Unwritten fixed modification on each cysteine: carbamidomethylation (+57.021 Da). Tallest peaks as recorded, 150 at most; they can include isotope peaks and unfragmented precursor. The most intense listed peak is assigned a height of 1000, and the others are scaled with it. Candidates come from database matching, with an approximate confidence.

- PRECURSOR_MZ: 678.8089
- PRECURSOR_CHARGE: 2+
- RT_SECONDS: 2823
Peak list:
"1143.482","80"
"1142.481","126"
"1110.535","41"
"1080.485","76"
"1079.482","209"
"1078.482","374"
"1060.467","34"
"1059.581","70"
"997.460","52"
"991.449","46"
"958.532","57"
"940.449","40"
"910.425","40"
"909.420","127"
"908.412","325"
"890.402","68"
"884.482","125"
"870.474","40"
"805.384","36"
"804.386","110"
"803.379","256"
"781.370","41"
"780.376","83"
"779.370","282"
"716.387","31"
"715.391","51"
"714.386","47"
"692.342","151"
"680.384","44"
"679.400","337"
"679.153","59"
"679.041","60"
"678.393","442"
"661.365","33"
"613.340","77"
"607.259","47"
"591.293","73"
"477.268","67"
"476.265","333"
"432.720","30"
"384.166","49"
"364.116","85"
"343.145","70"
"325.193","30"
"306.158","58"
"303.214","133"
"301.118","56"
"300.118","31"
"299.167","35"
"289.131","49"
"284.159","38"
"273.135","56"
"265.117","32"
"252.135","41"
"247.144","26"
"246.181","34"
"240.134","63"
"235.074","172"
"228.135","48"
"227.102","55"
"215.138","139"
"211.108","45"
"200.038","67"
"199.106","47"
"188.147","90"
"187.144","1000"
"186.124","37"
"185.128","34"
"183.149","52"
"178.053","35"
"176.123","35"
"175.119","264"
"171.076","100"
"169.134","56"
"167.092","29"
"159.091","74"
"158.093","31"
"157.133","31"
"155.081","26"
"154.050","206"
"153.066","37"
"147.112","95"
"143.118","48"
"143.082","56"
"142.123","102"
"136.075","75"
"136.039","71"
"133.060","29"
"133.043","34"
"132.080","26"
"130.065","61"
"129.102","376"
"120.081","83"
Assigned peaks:
  175.119 y1
  306.158 y2
  476.265 y4
  591.293 y5
  692.342 y6
  779.370 y7
  908.412 y8
  1142.481 y10
  215.138 b2
  158.093 y1-NH3
  289.131 y2-NH3
  890.402 y8-H2O
  991.449 y9-CH4SO
  1078.482 y10-CH4SO
  284.159 b3-H2O
  187.144 a2
  235.074 int. SM[Oxidation]
  364.116 int. SM[Oxidation]E
  176.123 y1 iso1
  188.147 a2 iso1
  477.268 y4 iso1
  780.376 y7 iso1
  909.420 y8 iso1
  910.425 y8 iso2
  1079.482 y10-CH4SO iso1
  1080.485 y10-CH4SO iso2
  1143.482 y10 iso1
Sequence: TISM[Oxidation]ESTDGLMR
Confidence: 99%
Could also be: n/a
Modifications: oxidation on M4
Elemental formula: C53H93N15O22S2
Error: -2.1 ppm
Matched intensity: 48%
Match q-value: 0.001
Residues the ladder does not order: T1-I2, S3-M4, G9-L10

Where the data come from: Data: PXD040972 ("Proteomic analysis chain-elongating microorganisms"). Proteolysis was carried out with trypsin. Peptides were fragmented with HCD and the spectra were recorded on Q Exactive.